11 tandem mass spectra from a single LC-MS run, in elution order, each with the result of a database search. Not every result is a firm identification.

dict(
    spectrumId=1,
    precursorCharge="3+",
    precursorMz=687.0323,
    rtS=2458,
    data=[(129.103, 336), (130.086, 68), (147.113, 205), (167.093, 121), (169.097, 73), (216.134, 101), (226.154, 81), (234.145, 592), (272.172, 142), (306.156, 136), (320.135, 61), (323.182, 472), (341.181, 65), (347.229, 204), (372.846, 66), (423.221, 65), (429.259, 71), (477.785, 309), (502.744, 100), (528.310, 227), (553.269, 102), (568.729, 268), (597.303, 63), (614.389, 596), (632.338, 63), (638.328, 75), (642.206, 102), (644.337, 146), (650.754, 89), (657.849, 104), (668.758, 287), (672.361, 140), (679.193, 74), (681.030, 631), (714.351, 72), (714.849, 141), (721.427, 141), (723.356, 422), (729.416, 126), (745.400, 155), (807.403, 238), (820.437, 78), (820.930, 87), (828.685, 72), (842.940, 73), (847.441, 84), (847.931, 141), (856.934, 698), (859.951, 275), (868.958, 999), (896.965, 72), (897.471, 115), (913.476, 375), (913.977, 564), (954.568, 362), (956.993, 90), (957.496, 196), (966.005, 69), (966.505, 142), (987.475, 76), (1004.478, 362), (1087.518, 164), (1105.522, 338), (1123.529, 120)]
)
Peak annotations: {"147.113": "y1+ +K", "234.145": "y2+ +S", "347.229": "y3+ +I", "614.389": "y6+ +PAV", "729.416": "y7+ +D", "429.259": "y8++ +K", "954.568": "y9+ +P", "477.785": "y9++", "528.310": "y10++ +T", "657.849": "y13++ +SGD", "820.437": "y16++ +PVE", "868.958": "y17++ +P", "966.005": "y18++ +H[Carbamidomethyl]", "644.337": "y18+++", "323.182": "b2+ +KH[Carbamidomethyl]", "745.400": "b6+", "1004.478": "b9+ +SGD", "502.744": "b9++", "1105.522": "b10+ +T", "553.269": "b10++", "723.356": "b13++ +PKD", "807.403": "b15++ +PA", "856.934": "b16++ +V", "913.476": "b17++ +I", "956.993": "b18++ +S", "129.103": "y1-H2O+", "130.086": "y1-NH3+", "216.134": "y2-H2O+", "859.951": "y17-H2O++", "306.156": "b2-NH3+", "1087.518": "b10-H2O+", "714.351": "b13-H2O++", "714.849": "b13-NH3++", "847.931": "b16-H2O++", "681.030": "p-H2O+++", "169.097": "int(PA)", "226.154": "int(PK)", "341.181": "int(PKD)", "913.977": "b17++ M+1", "957.496": "b18++ M+1", "966.505": "y18++ M+1"}
Assignment: KH[Carbamidomethyl]PPVESGDTPKDPAVISK (50%); K[Carbamidomethyl]HPPVESGDTPKDPAVISK (25%); [Carbamidomethyl]-KHPPVESGDTPKDPAVISK (15%)
These differ only in where the modification sits.
From protein: DNA (cytosine-5)-methyltransferase 3A (DNMT3A, Q9Y6K1)
Protein positions: 56-74

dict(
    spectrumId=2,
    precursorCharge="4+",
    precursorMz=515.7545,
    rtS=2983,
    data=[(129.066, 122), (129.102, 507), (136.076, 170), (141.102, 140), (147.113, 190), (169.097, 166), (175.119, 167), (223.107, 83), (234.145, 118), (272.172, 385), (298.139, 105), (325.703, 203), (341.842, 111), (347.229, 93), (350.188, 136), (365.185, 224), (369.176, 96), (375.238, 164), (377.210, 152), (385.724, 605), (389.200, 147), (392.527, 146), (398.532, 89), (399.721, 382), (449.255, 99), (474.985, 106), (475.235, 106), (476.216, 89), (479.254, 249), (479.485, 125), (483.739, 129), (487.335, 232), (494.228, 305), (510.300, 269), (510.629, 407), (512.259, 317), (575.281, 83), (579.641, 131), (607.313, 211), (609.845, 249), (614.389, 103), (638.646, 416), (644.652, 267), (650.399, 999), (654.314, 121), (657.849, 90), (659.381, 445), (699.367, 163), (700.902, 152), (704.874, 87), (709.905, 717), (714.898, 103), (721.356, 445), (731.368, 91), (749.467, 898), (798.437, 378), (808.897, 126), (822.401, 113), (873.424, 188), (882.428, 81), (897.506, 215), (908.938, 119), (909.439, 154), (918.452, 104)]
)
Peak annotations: {"147.113": "y1+ +K", "365.185": "y3+ +SM", "494.228": "y4+ +E", "607.313": "y5+ +I", "721.356": "y6+ +N", "822.401": "y7+ +T", "882.428": "y15++", "644.652": "y17+++ +PA", "483.739": "y17++++", "129.066": "b2+ +GA", "129.102": "y1-H2O+", "476.216": "y4-H2O+", "808.897": "y14-H2O++", "873.424": "y15-H2O++", "908.938": "y16-H2O++", "909.439": "y16-NH3++", "298.139": "int(PAE)", "369.176": "int(APAE)"}
Assignment: GAPAEAGKEQK[Acetyl]ETNIESMK (20%); GAPAEAGK[Acetyl]EQKETNIESMK (15%); other (65%)
These differ only in where the modification sits.

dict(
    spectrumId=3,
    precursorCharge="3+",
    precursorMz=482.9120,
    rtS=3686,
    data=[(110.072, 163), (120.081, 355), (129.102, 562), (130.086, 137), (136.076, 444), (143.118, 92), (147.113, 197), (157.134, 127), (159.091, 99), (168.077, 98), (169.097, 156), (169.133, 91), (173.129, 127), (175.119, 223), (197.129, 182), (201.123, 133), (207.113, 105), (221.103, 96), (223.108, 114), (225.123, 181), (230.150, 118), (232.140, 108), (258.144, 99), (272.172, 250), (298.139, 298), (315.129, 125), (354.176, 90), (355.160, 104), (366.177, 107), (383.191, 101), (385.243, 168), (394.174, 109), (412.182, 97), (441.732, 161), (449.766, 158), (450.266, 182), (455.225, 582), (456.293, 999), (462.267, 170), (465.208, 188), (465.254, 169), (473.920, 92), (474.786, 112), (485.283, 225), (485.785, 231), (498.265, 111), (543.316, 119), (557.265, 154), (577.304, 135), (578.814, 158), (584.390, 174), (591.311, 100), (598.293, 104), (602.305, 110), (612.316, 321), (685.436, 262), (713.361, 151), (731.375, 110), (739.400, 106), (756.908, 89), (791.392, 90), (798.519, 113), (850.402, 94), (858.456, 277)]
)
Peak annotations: {"147.113": "y1+ +K", "557.265": "y6+", "713.361": "y8+ +GV", "791.392": "b7+", "129.102": "y1-H2O+", "130.086": "y1-NH3+", "201.123": "y2-NH3+", "258.144": "y3-NH3+", "455.225": "y10-H2O++", "136.076": "Imm-Y"}
Assignment: YDIKDVGVD[Dehydrated]NAGAK (35%); other (65%)

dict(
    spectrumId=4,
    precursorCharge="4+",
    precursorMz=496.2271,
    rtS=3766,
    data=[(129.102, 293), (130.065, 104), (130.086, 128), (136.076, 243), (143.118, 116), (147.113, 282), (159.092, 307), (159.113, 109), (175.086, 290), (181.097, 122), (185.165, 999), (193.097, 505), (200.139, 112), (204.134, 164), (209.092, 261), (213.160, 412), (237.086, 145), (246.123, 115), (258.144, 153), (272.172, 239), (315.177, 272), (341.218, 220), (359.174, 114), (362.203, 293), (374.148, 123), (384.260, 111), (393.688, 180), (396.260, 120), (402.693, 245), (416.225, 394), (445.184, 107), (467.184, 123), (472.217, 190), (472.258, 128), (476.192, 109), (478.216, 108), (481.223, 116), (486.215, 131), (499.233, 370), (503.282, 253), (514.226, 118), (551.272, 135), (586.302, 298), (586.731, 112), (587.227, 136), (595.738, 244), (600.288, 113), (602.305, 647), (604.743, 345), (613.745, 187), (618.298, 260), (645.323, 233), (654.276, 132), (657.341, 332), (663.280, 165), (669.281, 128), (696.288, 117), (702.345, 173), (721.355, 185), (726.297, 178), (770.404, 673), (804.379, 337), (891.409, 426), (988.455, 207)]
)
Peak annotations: {"147.113": "y1+ +K", "362.203": "y3+ +SQ", "645.323": "y6+ +PGE", "702.345": "y7+ +G", "613.745": "y11++", "663.280": "y12++ +V", "213.160": "b2+ +VI", "341.218": "b4+ +AG", "472.258": "b5+ +M", "586.302": "b6+ +N", "657.341": "b7+ +A", "129.102": "y1-H2O+", "130.086": "y1-NH3+", "258.144": "y2-NH3+", "604.743": "y11-H2O++", "654.276": "y12-H2O++", "185.165": "a2+", "374.148": "int(AGMN)"}
Assignment: VIAGMNAVEENQGPGESQK + an aluminium ion in place of three protons (+23.958 Da) (site open) (90%)
From protein: DNA (cytosine-5)-methyltransferase 3A (DNMT3A, Q9Y6K1)
Protein positions: 220-238

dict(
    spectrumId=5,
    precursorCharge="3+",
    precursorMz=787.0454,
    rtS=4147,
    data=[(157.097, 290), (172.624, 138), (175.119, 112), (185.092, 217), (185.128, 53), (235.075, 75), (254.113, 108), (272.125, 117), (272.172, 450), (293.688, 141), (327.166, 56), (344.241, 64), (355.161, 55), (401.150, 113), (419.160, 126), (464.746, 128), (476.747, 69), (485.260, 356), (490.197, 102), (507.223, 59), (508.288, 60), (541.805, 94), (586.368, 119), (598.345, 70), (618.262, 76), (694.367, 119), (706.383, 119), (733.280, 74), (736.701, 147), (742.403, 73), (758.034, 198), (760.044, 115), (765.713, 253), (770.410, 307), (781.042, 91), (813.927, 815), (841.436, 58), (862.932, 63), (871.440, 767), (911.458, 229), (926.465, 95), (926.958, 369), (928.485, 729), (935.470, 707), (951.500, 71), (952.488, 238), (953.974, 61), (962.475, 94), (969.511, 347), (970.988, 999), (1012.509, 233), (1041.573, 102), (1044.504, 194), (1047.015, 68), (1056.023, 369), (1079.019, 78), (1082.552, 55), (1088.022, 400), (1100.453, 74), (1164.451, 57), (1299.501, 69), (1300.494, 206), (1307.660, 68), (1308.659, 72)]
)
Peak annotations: {"175.119": "y1+ +R", "928.485": "y8+", "464.746": "y8++", "1041.573": "y9+ +L", "1044.504": "y19++", "1088.022": "y20++ +S", "758.034": "y21+++ +P", "185.092": "b2+ +SP", "272.125": "b3+ +S", "911.458": "y8-NH3+", "1079.019": "y20-H2O++", "254.113": "b3-H2O+", "157.097": "a2+", "781.042": "p-H2O+++"}
Assignment: SPSMAQD[Carbamidomethyl]SGASELLPNGDLEKR (15%); SPSMAQDSGASE[Carbamidomethyl]LLPNGDLEKR (15%); SPSM[Carbamidomethyl]AQDSGASELLPNGDLEKR (5%); other (65%)
These differ only in where the modification sits.

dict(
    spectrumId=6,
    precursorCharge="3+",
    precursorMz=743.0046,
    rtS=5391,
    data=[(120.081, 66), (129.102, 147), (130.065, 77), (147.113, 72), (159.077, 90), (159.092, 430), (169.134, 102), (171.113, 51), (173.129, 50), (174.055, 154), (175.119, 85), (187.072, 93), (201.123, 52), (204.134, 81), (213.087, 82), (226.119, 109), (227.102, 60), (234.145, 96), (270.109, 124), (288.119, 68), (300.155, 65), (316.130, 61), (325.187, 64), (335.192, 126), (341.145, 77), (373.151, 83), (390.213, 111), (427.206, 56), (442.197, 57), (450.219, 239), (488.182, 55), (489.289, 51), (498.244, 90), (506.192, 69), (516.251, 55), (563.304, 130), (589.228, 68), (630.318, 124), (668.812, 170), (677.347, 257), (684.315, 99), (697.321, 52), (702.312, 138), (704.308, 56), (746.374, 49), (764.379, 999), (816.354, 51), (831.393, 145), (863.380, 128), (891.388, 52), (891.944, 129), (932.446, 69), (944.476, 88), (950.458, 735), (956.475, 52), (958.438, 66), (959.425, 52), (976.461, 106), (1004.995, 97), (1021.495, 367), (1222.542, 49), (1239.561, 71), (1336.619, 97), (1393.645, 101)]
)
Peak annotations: {"147.113": "y1+ +K", "234.145": "y2+ +S", "335.192": "y3+ +T", "450.219": "y4+ +D", "563.304": "y5+ +I", "677.347": "y6+ +N", "764.379": "y7+ +S", "950.458": "y8+ +W", "1021.495": "y9+ +A", "1239.561": "y10+ +W[Dioxidation]", "1336.619": "y11+ +P", "668.812": "y11++", "1393.645": "y12+ +G", "697.321": "y12++", "187.072": "b2+ +GE", "288.119": "b3+ +T", "506.192": "b5+ +AM[Oxidation]", "891.388": "b9+", "129.102": "y1-H2O+", "746.374": "y7-H2O+", "932.446": "y8-H2O+", "1222.542": "y10-NH3+", "270.109": "b3-H2O+", "341.145": "b4-H2O+", "442.197": "b5-CH4SO+", "488.182": "b5-H2O+", "589.228": "b6-H2O+", "702.312": "b7-H2O+", "816.354": "b8-H2O+", "159.077": "a2+", "316.130": "int(PW[Dioxidation])", "373.151": "int(GPW[Dioxidation])"}
Assignment: GETAM[Oxidation]TINGPW[Dioxidation]AWSNIDTSK (90%)
Monoisotopic mass: 2225.9899 Da
From protein: Maltose/maltodextrin-binding periplasmic protein (malE, P0AEX9)
Protein positions: 246-265
Residues whose order the peaks leave open: G1-E2, A4-M5, T6-N8

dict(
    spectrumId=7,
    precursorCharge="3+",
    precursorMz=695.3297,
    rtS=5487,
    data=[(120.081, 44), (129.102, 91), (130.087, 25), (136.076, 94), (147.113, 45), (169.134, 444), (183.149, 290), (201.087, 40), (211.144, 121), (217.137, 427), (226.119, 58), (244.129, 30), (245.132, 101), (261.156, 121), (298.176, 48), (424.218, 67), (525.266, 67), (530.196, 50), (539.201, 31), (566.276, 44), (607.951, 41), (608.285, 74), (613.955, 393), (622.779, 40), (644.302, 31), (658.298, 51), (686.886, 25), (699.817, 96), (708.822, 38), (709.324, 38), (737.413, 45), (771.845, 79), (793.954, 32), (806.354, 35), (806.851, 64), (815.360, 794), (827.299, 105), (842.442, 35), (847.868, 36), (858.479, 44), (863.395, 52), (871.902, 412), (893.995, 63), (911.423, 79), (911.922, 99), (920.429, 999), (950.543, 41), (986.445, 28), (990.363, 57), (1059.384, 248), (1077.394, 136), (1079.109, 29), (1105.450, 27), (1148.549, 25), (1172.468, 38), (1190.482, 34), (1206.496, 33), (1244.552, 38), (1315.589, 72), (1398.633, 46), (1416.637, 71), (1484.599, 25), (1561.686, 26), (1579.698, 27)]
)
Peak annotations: {"147.113": "y1+ +K", "261.156": "y2+ +N", "424.218": "y3+ +Y", "525.266": "y4+ +T", "1148.549": "y10+", "771.845": "y13++ +SFC[Carbamidomethyl]", "815.360": "y14++ +S", "871.902": "y15++ +L", "920.429": "y16++ +P", "613.955": "y16+++", "245.132": "b2+ +LM", "129.102": "y1-H2O+", "130.087": "y1-NH3+", "244.129": "y2-NH3+", "806.354": "y14-H2O++", "806.851": "y14-NH3++", "863.395": "y15-NH3++", "911.423": "y16-H2O++", "911.922": "y16-NH3++", "217.137": "a2+", "183.149": "int(PL-CO)", "211.144": "int(PL)", "298.176": "int(PLS)", "120.081": "Imm-F", "136.076": "Imm-Y"}
Assignment: LMPLSSFC[Carbamidomethyl]S[Dehydrated]AFHQATYNK (55%); LMPLSS[Dehydrated]FC[Carbamidomethyl]SAFHQATYNK (25%); other (20%)
These differ only in where the modification sits.

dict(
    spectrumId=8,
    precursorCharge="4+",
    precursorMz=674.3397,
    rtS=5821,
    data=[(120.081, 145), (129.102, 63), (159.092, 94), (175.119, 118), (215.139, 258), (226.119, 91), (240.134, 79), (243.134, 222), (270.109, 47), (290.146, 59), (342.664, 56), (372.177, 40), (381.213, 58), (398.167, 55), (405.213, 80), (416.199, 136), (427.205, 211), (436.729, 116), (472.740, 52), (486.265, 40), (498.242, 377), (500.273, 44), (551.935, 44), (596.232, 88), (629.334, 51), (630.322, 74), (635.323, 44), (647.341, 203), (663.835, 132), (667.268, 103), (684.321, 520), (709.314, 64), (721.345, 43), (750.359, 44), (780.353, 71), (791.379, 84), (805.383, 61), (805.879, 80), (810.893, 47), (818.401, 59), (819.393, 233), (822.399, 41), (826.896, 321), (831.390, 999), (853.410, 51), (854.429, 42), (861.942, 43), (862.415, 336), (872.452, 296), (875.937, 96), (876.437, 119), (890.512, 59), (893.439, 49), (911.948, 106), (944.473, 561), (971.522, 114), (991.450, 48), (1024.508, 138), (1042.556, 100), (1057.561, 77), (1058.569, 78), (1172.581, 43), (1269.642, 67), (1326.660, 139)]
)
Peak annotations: {"175.119": "y1+ +R", "290.146": "y2+ +D", "427.205": "y3+ +H", "498.242": "y4+ +A", "684.321": "y5+ +W", "342.664": "y5++", "831.390": "y6+ +F", "416.199": "y6++", "944.473": "y7+ +I", "472.740": "y7++", "1057.561": "y8+ +I", "1172.581": "y9+ +D", "1269.642": "y10+ +P", "635.323": "y10++", "1326.660": "y11+ +G", "663.835": "y11++", "721.345": "y12++ +D", "791.379": "y14++ +T[Dehydrated]G", "826.896": "y15++ +A", "862.415": "y16++ +A", "911.948": "y17++ +V", "1024.508": "y19++ +PQ", "243.134": "b2+ +LE", "372.177": "b3+ +E", "500.273": "b4+ +K", "647.341": "b5+ +F", "872.452": "b7+ +PQ", "436.729": "b7++", "971.522": "b8+ +V", "486.265": "b8++", "1042.556": "b9+ +A", "819.393": "b16++", "875.937": "b17++ +I", "853.410": "y16-H2O++", "629.334": "b5-H2O+", "215.139": "a2+", "226.119": "int(PQ)", "270.109": "int(DGP)", "405.213": "int(EKF)", "120.081": "Imm-F", "159.092": "Imm-W", "876.437": "b17++ M+1", "1058.569": "y8+ M+1"}
Assignment: LEEKFPQVAAT[Dehydrated]GDGPDIIFWAHDR (75%); LEEKFPQVAATGD[Dehydrated]GPDIIFWAHDR (15%)
These differ only in where the modification sits.
From protein: Maltose/maltodextrin-binding periplasmic protein (malE, P0AEX9)
Protein positions: 69-92

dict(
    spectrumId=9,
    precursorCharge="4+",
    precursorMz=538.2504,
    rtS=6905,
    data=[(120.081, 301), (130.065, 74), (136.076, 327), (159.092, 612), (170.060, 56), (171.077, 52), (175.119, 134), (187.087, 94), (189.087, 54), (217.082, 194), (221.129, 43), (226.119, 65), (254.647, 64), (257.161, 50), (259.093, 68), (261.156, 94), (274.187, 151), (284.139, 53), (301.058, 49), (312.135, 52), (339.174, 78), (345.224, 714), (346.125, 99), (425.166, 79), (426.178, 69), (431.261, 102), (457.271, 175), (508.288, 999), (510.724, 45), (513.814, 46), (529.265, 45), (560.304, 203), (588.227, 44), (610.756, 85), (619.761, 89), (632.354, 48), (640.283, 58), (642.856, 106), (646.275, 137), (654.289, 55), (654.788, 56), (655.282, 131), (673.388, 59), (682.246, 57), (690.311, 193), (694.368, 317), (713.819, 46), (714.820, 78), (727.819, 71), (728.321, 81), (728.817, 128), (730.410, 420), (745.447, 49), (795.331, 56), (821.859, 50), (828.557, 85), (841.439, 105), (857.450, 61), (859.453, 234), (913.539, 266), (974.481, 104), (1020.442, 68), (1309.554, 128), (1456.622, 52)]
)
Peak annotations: {"175.119": "y1+ +R", "274.187": "y2+ +V", "345.224": "y3+ +A", "508.288": "y4+ +Y", "254.647": "y4++", "694.368": "y5+ +W", "841.439": "y6+ +F", "682.246": "b6+", "795.331": "b7+ +I", "1020.442": "b9+ +PQ", "1309.554": "b12+ +MSA", "1456.622": "b13+ +F", "257.161": "y2-NH3+", "339.174": "y5-NH3++", "226.119": "int(PQ)", "120.081": "Imm-F", "136.076": "Imm-Y", "159.092": "Imm-W"}
Assignment: GEIM[Oxidation]PNIPQMSAFWYAVR with an aluminium ion in place of three protons (+23.958 Da); the site is not settled (85%); other (15%)
From protein: Maltose/maltodextrin-binding periplasmic protein (malE, P0AEX9)
Protein positions: 353-370

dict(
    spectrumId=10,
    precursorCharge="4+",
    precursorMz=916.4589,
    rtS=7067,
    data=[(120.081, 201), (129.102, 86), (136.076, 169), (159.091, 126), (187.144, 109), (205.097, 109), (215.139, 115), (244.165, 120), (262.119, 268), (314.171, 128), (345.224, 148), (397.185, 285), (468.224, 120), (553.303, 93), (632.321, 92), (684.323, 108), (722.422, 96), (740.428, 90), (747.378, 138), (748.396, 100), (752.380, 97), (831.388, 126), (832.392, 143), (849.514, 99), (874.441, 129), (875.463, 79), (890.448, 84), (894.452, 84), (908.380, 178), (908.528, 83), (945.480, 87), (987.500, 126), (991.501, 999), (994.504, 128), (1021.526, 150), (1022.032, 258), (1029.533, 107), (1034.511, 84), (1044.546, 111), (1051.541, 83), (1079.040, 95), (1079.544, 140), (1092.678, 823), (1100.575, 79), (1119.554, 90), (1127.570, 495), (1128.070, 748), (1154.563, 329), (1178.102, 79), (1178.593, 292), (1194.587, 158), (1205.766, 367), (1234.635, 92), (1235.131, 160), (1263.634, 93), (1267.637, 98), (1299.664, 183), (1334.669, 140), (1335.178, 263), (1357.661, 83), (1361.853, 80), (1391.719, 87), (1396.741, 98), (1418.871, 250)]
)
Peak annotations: {"345.224": "y3+ +AVR", "747.378": "y6+ +TWD", "894.452": "y7+ +F", "991.501": "y8+ +P", "1154.563": "y9+ +Y", "1267.637": "y10+ +L", "1022.032": "y16++", "1079.544": "y17++ +D", "1128.070": "y18++ +P", "752.380": "y18+++", "1178.593": "y19++ +T", "1235.131": "y20++ +I", "1299.664": "y21++ +E", "1335.178": "y22++ +A", "890.448": "y22+++", "1391.719": "y23++ +L", "205.097": "b2+ +FG", "262.119": "b3+ +G", "994.504": "b10+", "1194.587": "b12+ +AE", "1119.554": "y18-NH3++", "187.144": "int(IT-CO)", "215.139": "int(IT)", "314.171": "int(LAE)", "120.081": "Imm-F", "136.076": "Imm-Y", "159.091": "Imm-W"}
Assignment: FGGYAQSGLLAEITPDKAFQDK[Carboxymethyl]LYPFTWDAVR (40%); FGGYAQSGLLAEITPDK[Carboxymethyl]AFQDKLYPFTWDAVR (30%); other (30%)
These differ only in where the modification sits.

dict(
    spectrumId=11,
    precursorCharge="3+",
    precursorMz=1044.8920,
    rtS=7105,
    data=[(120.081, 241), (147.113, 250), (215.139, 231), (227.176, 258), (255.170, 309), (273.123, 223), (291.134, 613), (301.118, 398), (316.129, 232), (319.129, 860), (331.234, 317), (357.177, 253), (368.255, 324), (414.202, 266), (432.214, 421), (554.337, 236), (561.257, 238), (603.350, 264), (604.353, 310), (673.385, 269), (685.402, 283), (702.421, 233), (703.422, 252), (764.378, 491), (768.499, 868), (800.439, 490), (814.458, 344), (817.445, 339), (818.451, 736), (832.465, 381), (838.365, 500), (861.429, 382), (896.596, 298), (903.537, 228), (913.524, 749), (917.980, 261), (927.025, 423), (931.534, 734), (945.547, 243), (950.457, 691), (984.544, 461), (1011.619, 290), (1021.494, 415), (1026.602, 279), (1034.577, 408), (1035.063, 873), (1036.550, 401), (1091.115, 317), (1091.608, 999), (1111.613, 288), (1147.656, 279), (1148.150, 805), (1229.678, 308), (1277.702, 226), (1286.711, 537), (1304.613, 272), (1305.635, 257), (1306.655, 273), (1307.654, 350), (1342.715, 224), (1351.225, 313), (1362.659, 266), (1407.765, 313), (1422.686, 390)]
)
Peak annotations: {"147.113": "y1+ +K", "331.234": "y3+ +AL", "768.499": "y8+", "896.596": "y9+ +K", "1011.619": "y10+ +D", "1034.577": "y20++", "1091.115": "y21++ +L", "1147.656": "y22++ +L", "319.129": "b2+ +[Acetyl]-EF", "432.214": "b3+ +L", "561.257": "b4+ +E", "838.365": "b6+ +NY", "1277.702": "y24-NH3++", "301.118": "b2-H2O+", "414.202": "b3-H2O+", "1307.654": "b23-NH3++", "291.134": "a2+", "357.177": "int(LEN)", "120.081": "Imm-F", "1091.608": "y21++ M+1", "1148.150": "y22++ M+1"}
Assignment: [Acetyl]-EFLENYLLTDEGLEAVNKDKPLGAVALK selected as M+1 (75%); other (25%)

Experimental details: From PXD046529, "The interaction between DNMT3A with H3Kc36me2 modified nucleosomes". The specimen is from Homo sapiens. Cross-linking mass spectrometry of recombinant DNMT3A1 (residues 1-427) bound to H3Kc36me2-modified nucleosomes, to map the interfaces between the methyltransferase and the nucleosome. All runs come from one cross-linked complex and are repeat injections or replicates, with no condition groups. Experimental condition: material: recombinant DNMT3A1 (1-427) in complex with H3Kc36me2 nucleosomes; treatment: EDC/sulfo-NHS cross-linking; extract: gel bands above DNMT3A1 1-427, tryptic digest. Proteins were subjected to digestion with trypsin. Spectra from Orbitrap Fusion Lumos.